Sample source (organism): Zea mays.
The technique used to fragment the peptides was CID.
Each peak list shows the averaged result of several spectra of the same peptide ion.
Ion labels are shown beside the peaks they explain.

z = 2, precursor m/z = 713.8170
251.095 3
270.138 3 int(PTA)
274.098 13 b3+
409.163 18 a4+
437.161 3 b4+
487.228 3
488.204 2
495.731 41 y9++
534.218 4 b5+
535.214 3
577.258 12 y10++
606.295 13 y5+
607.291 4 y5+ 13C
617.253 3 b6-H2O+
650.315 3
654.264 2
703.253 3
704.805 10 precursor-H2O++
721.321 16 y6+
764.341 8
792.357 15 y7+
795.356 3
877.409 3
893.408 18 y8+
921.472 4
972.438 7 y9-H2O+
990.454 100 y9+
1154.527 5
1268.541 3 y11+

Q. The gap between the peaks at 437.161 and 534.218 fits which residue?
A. The difference is 97.057, which corresponds to proline (P), residue mass 97.053.

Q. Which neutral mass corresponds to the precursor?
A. Applying (m/z − 1.00728) × 2 yields 1425.619 Da.

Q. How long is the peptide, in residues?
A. It has 13 residues.

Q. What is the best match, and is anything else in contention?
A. GTDYPTADGTC[Carbamidomethyl]IR (confidence 99%)